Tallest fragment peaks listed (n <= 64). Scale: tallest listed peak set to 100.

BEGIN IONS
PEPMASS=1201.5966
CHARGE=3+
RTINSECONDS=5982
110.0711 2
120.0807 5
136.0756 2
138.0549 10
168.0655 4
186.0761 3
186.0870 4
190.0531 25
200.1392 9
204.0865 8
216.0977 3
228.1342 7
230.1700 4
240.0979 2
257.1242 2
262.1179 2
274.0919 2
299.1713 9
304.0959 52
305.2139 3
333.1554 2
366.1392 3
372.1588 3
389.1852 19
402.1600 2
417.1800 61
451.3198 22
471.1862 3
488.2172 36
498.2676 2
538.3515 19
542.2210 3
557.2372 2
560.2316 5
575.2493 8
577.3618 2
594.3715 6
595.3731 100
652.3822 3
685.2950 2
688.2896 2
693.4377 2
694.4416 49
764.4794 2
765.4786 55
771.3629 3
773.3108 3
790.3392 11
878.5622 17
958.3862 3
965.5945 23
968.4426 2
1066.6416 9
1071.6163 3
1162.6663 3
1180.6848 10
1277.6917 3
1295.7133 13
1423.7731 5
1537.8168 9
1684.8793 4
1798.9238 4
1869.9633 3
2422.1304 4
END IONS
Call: (ac)-M(ox)NLASQSGEAGAGQLLFANFNQDNTSLAVGSK(tmtpro)
Probability: 99%
Not ruled out: none found
Calculated mass: 3601.7643 Da
Cleavages seen: 21 of 31
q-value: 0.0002
Protein: WD repeat domain phosphoinositide-interacting protein 2 (Wipi2, Q6AY57)
Species: Rattus norvegicus
Order not shown by the fragments: Q6-S7, G8-F17
Peak identities: 120.0807 (immonium F), 186.0870 (int. GQ), 190.0531 (b1), 200.1392 (int. NL-CO), 216.0977 (int. SQ), 228.1342 (int. NL), 240.0979 (b2-CH4SO), 257.1242 (int. AGQ), 262.1179 (int. NF), 299.1713 (int. NLA), 304.0959 (b2), 305.2139 (tag ion), 333.1554 (int. FAN), 389.1852 (a3), 402.1600 (int. QSGE), 417.1800 (b3), 451.3198 (y1), 471.1862 (b4-NH3), 488.2172 (b4), 538.3515 (y2), 557.2372 (b5-H2O), 575.2493 (b5), 577.3618 (y3-H2O), 595.3731 (y3), 685.2950 (b6-H2O), 694.4416 (y4), 765.4786 (y5), 773.3108 (b7-NH3), 790.3392 (b7), 878.5622 (y6), 958.3862 (b9-H2O), 965.5945 (y7), 1066.6416 (y8), 1162.6663 (y9-H2O), 1180.6848 (y9), 1277.6917 (y10-H2O), 1295.7133 (y10), 1423.7731 (y11), 1537.8168 (y12), 1684.8793 (y13), 1798.9238 (y14), 1869.9633 (y15)

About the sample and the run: The sample is from Rattus norvegicus. Sample details: material: hippocampus; time: aged (70 weeks old at start); tmt mix: ethanol gavage and water gavage rats; fraction: 24. Cleavage enzyme: trypsin. Measurements were performed with Q Exactive HF as the instrument.